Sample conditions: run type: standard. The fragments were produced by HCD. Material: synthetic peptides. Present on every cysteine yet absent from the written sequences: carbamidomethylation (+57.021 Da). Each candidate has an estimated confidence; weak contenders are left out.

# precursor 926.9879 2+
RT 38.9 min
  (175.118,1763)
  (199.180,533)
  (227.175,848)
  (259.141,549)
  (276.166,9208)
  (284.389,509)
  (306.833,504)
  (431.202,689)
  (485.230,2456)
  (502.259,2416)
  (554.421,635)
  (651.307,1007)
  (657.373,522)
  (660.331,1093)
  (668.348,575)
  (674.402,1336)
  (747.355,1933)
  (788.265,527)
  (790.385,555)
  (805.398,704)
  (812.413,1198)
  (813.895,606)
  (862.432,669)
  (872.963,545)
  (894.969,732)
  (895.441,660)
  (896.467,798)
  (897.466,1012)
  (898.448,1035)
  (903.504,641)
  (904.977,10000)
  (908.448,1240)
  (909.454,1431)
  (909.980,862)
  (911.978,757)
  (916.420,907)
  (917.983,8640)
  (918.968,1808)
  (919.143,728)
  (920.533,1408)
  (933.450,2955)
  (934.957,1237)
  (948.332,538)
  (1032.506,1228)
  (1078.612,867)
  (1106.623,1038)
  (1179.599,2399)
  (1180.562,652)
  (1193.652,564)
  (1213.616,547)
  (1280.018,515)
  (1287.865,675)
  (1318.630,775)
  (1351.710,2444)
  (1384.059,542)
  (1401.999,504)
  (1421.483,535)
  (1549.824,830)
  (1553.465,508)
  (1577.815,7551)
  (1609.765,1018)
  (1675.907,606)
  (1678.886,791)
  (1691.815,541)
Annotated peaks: 175.118 [y1] | 276.166 [y2] | 502.259 [y4] | 660.331 [y6] | 747.355 [y7] | 933.450 [y8] | 1032.506 [y9] | 1179.599 [y10] | 668.348 [y11^2] | 813.895 [y13^2] | 227.175 [b2] | 674.402 [b5] | 920.533 [b7] | 1106.623 [b8] | 1193.652 [b9] | 1351.710 [b11] | 1577.815 [b13] | 1678.886 [b14] | 259.141 [y2-NH3] | 485.230 [y4-NH3] | 916.420 [y8-NH3] | 1318.630 [y11-NH3] | 1609.765 [y13-NH3] | 805.398 [y13-NH3^2] | 657.373 [b5-NH3] | 903.504 [b7-NH3] | 199.180 [a2] | 1549.824 [a13] | 917.983 [p-H2O^2]
Candidate peptides:
1. LIYQRFVWSGTPETR (near certain)
PTMs: none
Precursor mass error: -1.0 ppm
Precursor neutral mass: 1851.961 Da